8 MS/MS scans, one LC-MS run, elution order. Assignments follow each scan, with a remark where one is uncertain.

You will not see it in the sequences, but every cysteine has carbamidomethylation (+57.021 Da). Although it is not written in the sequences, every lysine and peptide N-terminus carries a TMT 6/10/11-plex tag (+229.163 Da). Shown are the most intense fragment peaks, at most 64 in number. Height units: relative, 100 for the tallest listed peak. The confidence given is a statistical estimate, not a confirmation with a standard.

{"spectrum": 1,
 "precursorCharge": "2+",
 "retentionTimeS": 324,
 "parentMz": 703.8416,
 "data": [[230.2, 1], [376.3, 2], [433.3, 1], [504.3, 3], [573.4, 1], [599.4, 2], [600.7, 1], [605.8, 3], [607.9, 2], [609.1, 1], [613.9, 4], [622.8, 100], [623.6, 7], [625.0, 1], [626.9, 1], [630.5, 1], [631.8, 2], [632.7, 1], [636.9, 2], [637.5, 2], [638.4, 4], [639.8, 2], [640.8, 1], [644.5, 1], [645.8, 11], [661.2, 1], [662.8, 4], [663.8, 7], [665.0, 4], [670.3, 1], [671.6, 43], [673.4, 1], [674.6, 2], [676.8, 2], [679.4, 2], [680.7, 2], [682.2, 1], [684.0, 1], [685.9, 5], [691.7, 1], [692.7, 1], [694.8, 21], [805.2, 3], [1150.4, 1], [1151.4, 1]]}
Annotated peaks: 504.3: y3; 671.6: y4; 679.4: b5; 573.4: y4-H3PO4; 805.2: b7-H3PO4; 694.8: precursor-H2O(2+)
Suggested sequence: TGM[Oxidation]GSGS[Phospho]AGK
How sure: strong
Organism: Homo sapiens
Neutral mass: 1405.669 Da
Residues the ladder does not order: T1-S5, A8-K10

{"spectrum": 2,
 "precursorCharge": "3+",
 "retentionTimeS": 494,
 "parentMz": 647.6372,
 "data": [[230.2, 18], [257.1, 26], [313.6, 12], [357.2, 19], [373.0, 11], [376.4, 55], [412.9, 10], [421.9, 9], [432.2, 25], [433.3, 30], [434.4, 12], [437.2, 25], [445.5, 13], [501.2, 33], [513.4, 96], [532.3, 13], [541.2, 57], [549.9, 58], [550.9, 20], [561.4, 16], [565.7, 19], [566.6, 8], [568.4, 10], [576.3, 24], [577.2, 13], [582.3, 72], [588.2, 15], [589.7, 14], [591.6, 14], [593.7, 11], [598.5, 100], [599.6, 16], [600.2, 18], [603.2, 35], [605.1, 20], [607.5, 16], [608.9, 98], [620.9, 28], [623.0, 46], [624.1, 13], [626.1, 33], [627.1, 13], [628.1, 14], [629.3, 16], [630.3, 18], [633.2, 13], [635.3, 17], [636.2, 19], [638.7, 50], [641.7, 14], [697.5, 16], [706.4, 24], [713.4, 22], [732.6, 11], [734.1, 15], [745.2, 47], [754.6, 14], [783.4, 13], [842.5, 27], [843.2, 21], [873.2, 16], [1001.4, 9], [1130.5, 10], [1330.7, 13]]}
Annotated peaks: 376.4: y1; 513.4: y2; 257.1: y2(2+); 626.1: y3; 713.4: y4; 357.2: y4(2+); 842.5: y5; 421.9: y5(2+); 549.9: y7(2+); 607.5: y8(2+); 432.2: b2; 561.4: b3; 843.2: b5; 783.4: b11(2+); 598.5: y8-H2O(2+); 630.3: b4-H3PO4; 745.2: b5-H3PO4; 437.2: b6-H3PO4(2+); 1001.4: b7-H3PO4; 501.2: b7-H3PO4(2+); 1130.5: b8-H3PO4; 565.7: b8-H3PO4(2+); 1330.7: b10-H3PO4; 627.1: y3 13C
Suggested sequence: SDES[Phospho]DQQESLHK
How sure: strong
Organism: Homo sapiens
Neutral mass: 1939.890 Da
Residues the ladder does not order: S1-D2

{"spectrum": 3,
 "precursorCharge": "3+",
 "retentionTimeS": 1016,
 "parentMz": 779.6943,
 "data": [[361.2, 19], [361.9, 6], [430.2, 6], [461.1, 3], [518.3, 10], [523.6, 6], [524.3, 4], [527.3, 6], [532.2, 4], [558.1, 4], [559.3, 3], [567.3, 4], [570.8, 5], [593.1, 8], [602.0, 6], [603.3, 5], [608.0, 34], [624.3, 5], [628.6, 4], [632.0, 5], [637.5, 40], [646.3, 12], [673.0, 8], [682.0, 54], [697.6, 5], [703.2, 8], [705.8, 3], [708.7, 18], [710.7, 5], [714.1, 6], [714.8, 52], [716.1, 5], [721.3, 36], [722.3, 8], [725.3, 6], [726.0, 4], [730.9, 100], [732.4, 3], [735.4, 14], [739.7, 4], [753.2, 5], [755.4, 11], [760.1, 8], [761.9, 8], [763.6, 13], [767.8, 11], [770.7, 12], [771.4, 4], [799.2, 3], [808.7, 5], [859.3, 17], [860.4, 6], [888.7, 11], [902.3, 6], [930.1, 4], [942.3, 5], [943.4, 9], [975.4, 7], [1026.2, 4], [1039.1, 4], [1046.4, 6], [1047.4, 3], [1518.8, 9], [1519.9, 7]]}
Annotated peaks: 430.2: y4; 527.3: y5; 624.3: y6; 721.3: y7; 361.2: y7(2+); 888.7: y8; 975.4: y9; 532.2: b4; 902.3: b7; 682.0: b13(2+); 771.4: b6-H2O; 1518.8: b15-H3PO4; 760.1: b15-H3PO4(2+); 637.5: b12-H2O(2+) or y13-H2O(2+); 646.3: y13(2+) or b12(2+); 722.3: y7 13C; 1519.9: b15-H3PO4 13C
Suggested sequence: AGSSPCLGSSSAASS[Phospho]PPPPASR
How sure: strong
Alternatives: AGSSPCLGSSSAAS[Phospho]SPPPPASR [very weak]
Too few site-determining ions to place the modification firmly.
Organism: Homo sapiens
Neutral mass: 2336.061 Da
Residues the ladder does not order: A1-S4, P5-L7, G8-A13, P19-R22

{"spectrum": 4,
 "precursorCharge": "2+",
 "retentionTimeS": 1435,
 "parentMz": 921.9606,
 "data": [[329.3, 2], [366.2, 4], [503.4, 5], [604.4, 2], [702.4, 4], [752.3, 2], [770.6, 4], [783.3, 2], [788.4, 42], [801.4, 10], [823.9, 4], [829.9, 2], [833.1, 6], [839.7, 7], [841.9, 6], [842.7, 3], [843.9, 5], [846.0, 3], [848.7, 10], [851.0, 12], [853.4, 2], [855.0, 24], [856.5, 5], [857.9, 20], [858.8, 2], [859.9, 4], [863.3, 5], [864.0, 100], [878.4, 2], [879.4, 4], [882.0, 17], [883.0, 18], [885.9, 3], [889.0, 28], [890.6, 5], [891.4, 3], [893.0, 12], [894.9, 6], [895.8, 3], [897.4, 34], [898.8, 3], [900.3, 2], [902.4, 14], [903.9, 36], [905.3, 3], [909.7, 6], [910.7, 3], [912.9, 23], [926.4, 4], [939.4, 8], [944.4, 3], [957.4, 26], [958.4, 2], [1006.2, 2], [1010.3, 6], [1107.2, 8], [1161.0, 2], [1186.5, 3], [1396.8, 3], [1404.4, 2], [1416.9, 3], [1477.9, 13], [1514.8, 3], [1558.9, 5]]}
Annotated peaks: 503.4: y4; 604.4: y5; 788.4: y7; 1514.8: y14; 329.3: b1; 702.4: b5; 801.4: b6; 944.4: y9-H3PO4; 1416.9: y14-H3PO4; 957.4: b8-H3PO4; 912.9: precursor-H2O(2+); 958.4: b8-H3PO4 13C
Suggested sequence: VNGTTVSS[Phospho]PSTSLQR
How sure: moderate
Alternatives: VNGTTVS[Phospho]SPSTSLQR [very weak]
Too few site-determining ions to place the modification firmly.
Organism: Homo sapiens
Neutral mass: 1841.907 Da

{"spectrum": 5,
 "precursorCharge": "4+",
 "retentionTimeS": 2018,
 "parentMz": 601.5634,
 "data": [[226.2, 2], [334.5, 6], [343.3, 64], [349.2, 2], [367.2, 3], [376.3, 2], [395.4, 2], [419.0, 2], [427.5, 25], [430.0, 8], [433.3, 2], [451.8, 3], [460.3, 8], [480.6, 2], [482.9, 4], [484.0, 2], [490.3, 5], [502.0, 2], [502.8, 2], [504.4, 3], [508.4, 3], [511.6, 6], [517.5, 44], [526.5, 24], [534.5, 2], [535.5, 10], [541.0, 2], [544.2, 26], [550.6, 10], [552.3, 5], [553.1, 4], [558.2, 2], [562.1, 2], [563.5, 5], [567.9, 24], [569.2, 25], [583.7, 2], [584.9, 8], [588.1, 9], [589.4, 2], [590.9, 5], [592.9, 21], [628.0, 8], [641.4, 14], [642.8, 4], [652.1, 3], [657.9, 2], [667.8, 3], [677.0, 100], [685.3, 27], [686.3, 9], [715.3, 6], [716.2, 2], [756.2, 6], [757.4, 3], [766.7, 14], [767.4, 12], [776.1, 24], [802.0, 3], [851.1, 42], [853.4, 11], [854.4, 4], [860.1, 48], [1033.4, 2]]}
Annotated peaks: 460.3: y4; 588.1: y5; 685.3: y6; 343.3: y6(2+); 756.2: y7; 853.4: y8; 427.5: y8(2+); 526.5: y10(2+); 395.4: b3(2+); 584.9: b6(2+); 641.4: b7(2+); 677.0: b8(2+); 776.1: b10(2+); 860.1: b12(2+); 430.0: b4-H3PO4(2+); 628.0: b8-H3PO4(2+); 851.1: b12-H2O(2+); 686.3: y6 13C; 757.4: y7 13C; 854.4: y8 13C
Suggested sequence: SDKS[Phospho]PDLAPTPAPQSTPR
How sure: strong
Alternatives: S[Phospho]DKSPDLAPTPAPQSTPR [very weak]
Too few site-determining ions to place the modification firmly.
Organism: Homo sapiens
Neutral mass: 2402.224 Da
Residues the ladder does not order: S1-K3, S4-D6, P9-T10, S15-R18

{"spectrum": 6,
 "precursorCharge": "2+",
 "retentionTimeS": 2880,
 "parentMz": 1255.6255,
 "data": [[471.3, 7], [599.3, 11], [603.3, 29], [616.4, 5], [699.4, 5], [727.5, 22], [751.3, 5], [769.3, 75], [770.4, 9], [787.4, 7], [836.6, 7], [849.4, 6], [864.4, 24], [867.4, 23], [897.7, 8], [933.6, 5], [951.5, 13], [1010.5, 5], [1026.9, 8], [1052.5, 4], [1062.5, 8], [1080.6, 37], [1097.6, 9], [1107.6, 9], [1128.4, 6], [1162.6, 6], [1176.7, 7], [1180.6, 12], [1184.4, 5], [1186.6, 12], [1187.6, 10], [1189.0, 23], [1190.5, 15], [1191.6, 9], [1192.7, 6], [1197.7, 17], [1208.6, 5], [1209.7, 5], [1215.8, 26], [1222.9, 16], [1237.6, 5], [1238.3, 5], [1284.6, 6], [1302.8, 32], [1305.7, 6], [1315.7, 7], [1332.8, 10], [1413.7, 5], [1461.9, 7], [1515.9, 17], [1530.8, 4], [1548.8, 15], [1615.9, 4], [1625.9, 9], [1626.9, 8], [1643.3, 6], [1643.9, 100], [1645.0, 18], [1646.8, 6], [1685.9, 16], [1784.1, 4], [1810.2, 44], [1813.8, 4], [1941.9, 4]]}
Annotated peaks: 770.4: y6; 867.4: y7; 1302.8: y11; 1646.8: y14; 471.3: b2; 599.3: b3; 727.5: b4; 864.4: b5; 951.5: b6; 1080.6: b7; 1208.6: b8; 1305.7: b9; 1515.9: b11; 1643.9: b12; 769.3: y7-H3PO4; 849.4: y7-H2O; 1010.5: y9-H3PO4; 1107.6: y10-H3PO4; 1284.6: y11-H2O; 1332.8: y12-H3PO4; 1413.7: y12-NH3; 1461.9: y13-H3PO4; 1548.8: y14-H3PO4; 1685.9: y15-H3PO4; 1813.8: y16-H3PO4; 1941.9: y17-H3PO4; 933.6: b6-H2O; 1062.5: b7-H2O; 1190.5: b8-H2O; 1625.9: b12-H2O; 699.4: a4; 836.6: a5; 1180.6: a8; 1615.9: a12; 603.3: y5 or y10(2+); 1209.7: b8 13C; 1645.0: b12 13C
Suggested sequence: LQQQHSEQPPLQPS[Phospho]PVMTR
How sure: very strong
Organism: Homo sapiens
Neutral mass: 2509.236 Da
Residues the ladder does not order: L1-Q2, P10-L11, S14-R19

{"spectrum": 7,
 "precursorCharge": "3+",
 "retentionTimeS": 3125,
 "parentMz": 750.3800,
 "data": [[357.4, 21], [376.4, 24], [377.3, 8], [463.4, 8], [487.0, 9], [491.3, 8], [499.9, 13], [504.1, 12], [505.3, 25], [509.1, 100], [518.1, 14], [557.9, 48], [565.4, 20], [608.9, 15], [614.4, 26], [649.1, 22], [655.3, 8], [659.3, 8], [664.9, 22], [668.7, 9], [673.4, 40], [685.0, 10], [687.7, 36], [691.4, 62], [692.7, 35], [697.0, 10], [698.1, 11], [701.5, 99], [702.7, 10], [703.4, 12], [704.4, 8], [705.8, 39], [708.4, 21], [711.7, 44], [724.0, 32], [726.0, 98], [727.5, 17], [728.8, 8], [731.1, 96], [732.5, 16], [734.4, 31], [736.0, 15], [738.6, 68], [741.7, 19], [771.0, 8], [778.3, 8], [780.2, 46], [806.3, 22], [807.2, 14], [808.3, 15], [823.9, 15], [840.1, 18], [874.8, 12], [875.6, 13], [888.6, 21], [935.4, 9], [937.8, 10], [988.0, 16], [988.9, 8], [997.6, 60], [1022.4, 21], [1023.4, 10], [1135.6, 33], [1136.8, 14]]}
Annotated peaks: 376.4: y1; 505.3: y2; 691.4: y3; 806.3: y4; 935.4: y5; 1022.4: y6; 1135.6: y7; 557.9: b6(2+); 614.4: b7(2+); 780.2: b10(2+); 937.8: b12(2+); 357.4: b3-H3PO4(2+); 509.1: b6-H3PO4(2+); 565.4: b7-H3PO4(2+); 608.9: b8-H3PO4(2+); 731.1: b10-H3PO4(2+); 771.0: b10-H2O(2+); 823.9: b11-H3PO4(2+); 888.6: b12-H3PO4(2+); 377.3: y1 13C; 807.2: y4 13C; 1023.4: y6 13C; 1136.8: y7 13C
Suggested sequence: KGS[Phospho]STDISEDWEK
How sure: strong
Alternatives: KGSS[Phospho]TDISEDWEK [very weak]
Too few site-determining ions to place the modification firmly.
Organism: Homo sapiens
Neutral mass: 2248.118 Da
Residues the ladder does not order: K1-D6

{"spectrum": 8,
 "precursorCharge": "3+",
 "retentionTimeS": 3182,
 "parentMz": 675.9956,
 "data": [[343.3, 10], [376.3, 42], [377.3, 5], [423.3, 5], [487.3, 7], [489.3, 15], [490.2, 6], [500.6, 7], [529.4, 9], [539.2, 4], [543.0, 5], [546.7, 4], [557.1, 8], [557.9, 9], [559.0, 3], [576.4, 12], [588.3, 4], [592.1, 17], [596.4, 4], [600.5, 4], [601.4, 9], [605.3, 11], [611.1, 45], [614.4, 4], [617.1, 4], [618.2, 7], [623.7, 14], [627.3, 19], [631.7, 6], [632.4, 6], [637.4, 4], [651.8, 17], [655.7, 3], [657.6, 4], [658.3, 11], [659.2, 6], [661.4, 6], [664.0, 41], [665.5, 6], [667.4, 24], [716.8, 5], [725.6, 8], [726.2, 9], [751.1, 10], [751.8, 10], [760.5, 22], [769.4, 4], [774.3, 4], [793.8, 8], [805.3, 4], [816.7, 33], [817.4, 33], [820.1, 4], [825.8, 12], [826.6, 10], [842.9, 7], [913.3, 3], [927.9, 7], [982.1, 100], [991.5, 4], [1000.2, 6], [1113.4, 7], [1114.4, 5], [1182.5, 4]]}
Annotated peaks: 376.3: y1; 489.3: y2; 576.4: y3; 1113.4: b8; 726.2: b11(2+); 769.4: b12(2+); 825.8: b13(2+); 588.3: b4-H3PO4; 1182.5: b9-H2O; 592.1: b9-H2O(2+); 760.5: b12-H2O(2+); 816.7: b13-H2O(2+); 658.3: a4; 377.3: y1 13C; 490.2: y2 13C; 1114.4: b8 13C
Suggested sequence: SSS[Phospho]DEQGLSYSSLK
How sure: weak
Alternatives: SS[Phospho]SDEQGLSYSSLK [weak]; S[Phospho]SSDEQGLSYSSLK [very weak]
Too few site-determining ions to place the modification firmly.
Organism: Homo sapiens
Neutral mass: 2024.965 Da

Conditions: The biological material was derived from Homo sapiens. Experimental condition: strain: HEK293T; material: cells; extract: phosphopeptide enrichment (Fe-NTA); fraction: 5. The proteins were cleaved with trypsin. The spectra come from Orbitrap Fusion Lumos, and fragmentation was by CID. Expect fragment mass errors of up to 0.5 m/z.